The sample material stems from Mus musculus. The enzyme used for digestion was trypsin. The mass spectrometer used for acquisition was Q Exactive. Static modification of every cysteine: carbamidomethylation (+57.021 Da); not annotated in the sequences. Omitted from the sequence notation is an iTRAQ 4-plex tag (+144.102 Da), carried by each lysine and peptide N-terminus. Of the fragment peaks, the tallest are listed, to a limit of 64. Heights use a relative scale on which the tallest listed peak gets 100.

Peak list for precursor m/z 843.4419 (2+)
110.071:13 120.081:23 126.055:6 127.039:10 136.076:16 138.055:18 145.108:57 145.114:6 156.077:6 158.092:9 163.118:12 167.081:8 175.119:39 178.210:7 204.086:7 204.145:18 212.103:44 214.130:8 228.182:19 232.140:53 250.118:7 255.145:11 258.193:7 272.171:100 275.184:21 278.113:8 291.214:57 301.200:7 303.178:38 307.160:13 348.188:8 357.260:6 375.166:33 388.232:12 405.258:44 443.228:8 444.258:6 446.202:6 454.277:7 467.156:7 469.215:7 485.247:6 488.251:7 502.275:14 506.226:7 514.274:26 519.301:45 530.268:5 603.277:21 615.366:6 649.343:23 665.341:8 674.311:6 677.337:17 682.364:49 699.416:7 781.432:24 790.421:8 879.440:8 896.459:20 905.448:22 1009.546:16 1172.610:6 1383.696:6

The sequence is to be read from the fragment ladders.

With m/z 843.4419 and charge 2+, the precursor has a neutral mass of 1684.869 Da.

y ions read from the C-terminal end; the starting point is water plus a proton (19.018):
y1 291.214: +272.196 = K(+144.10)
y2 405.258: +114.044 = N
y3 519.301: +114.043 = N
y4 682.364: +163.063 = Y
y5 781.432: +99.068 = V
y6 896.459: +115.027 = D
y7 1009.546: +113.087 = L/I
y8 1172.610: +163.064 = Y
y10 1383.696: +211.086 = maybe N + P; order not shown
From the last y ion to the whole peptide (MH+): 302.18 = maybe A + S, or G + T, after taking off the terminal +144.10; order not shown

Starting from a proton (1.007), the b series reads from the N-terminus:
b1 232.140: +231.133 = S with the terminal +144.10
b2 303.178: +71.038 = A
b4 514.274: +211.096 = maybe N + P; order not shown
b5 677.337: +163.063 = Y
b6 790.421: +113.084 = L/I
b7 905.448: +115.027 = D

The steps fix SA[211.096 Da]YLDVYNNK, where a mass stands for residues that they leave open. L stands for leucine or isoleucine, which have the same mass.

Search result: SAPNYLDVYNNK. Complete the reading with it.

211.096: PN, 211.096 by calculation
The peptide's calculated mass is 1684.866 Da.

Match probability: 0.99
Peak labels:
| m/z | ion |
|---|---|
| 291.214 | y1 |
| 405.258 | y2 |
| 519.301 | y3 |
| 682.364 | y4 |
| 781.432 | y5 |
| 896.459 | y6 |
| 1009.546 | y7 |
| 1172.610 | y8 |
| 1383.696 | y10 |
| 232.140 | b1 |
| 303.178 | b2 |
| 514.274 | b4 |
| 677.337 | b5 |
| 790.421 | b6 |
| 905.448 | b7 |
| 388.232 | y2-NH3 |
| 502.275 | y3-NH3 |
| 665.341 | y4-NH3 |
| 879.440 | y6-NH3 |
| 204.145 | a1 |
| 275.184 | a2 |
| 649.343 | a5 |
| 212.103 | internal-PN |
| 250.118 | internal-NY-CO |
| 278.113 | internal-NY |
| 375.166 | internal-PNY |
| 446.202 | internal-APNY |
| 488.251 | internal-PNYL |
| 506.226 | internal-NYLD |
| 603.277 | internal-PNYLD |
| 136.076 | imm(Y) |
| 145.108 | whole tag |